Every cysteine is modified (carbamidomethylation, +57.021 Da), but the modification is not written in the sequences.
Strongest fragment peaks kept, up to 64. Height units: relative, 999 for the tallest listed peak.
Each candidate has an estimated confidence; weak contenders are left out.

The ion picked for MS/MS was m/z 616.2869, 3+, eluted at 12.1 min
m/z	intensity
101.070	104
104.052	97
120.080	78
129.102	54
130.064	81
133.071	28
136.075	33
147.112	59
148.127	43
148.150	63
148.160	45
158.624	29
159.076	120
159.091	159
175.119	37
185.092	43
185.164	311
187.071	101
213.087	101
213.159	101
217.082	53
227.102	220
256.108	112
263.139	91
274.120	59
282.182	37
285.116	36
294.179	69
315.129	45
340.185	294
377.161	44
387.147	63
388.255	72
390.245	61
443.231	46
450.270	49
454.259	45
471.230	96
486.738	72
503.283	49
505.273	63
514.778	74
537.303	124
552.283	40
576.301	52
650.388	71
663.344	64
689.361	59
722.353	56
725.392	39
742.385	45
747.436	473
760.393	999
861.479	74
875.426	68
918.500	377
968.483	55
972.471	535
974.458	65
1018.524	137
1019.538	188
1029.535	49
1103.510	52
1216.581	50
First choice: WSMPELMPDPSADSKR
Confidence: 99%
PTMs: none
Formula: C79H123N21O26S2
Calculated monoisotopic mass: 1845.8390 Da
Precursor mass error: -0.0 ppm
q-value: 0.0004
Observed mass: 1845.839 Da
Explained peaks: 104.052 immonium M, 159.091 immonium W, 175.119 y1, 256.108 b2-H2O, 274.120 b2, 340.185 int. PEL, 377.161 a3, 387.147 b3-H2O, 390.245 y3, 471.230 int. MPEL, 486.738 y9²⁺, 505.273 y4, 576.301 y5, 663.344 y6, 742.385 y7-H2O, 760.393 y7, 875.426 y8, 972.471 y9, 1103.510 y10, 1216.581 y11

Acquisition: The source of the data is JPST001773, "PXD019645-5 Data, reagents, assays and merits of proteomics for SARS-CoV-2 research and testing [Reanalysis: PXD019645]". enzyme=trypsin. The spectra were recorded on Orbitrap Fusion Lumos.